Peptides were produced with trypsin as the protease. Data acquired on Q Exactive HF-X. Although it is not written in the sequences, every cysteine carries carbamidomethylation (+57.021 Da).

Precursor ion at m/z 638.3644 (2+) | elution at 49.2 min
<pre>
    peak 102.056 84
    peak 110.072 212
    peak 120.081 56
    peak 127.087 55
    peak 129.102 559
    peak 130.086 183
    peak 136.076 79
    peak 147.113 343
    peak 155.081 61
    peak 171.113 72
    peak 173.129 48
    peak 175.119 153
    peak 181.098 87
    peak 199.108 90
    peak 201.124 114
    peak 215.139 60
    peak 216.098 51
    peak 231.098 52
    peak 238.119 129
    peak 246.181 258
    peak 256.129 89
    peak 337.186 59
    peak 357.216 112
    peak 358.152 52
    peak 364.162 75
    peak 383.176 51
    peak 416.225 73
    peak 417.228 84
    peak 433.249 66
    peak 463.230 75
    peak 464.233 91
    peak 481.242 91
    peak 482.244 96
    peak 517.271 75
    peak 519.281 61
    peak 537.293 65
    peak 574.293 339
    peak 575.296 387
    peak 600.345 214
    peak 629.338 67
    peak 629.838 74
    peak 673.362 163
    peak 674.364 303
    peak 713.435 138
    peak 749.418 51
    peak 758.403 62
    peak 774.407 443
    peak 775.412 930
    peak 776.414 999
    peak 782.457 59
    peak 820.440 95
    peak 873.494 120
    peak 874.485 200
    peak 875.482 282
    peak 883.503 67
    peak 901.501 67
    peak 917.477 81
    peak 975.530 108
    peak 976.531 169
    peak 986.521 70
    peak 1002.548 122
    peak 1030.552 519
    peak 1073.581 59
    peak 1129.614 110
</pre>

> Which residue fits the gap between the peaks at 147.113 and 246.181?
Subtraction gives 99.068, which matches the residue mass of valine (V) (99.068).

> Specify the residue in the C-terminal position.
Lysine (K).

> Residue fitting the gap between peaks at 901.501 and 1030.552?
The peaks are 129.051 apart, matching glutamate (E) with residue mass 129.043.

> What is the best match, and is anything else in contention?
RGTTAILSTEVK
Conf.: 99%

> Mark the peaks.
mz,ion
102.056,imm E
129.102,y1-18
130.086,y1-17
147.113,y1
246.181,y2
357.216,b7^2
416.225,b4
600.345,b6
713.435,b7
782.457,b8-18
883.503,b9-18
901.501,b9
1030.552,b10
1129.614,b11

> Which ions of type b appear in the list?
b4, b6, b7, b9, b10 and b11.

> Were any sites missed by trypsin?
1 found, after R1.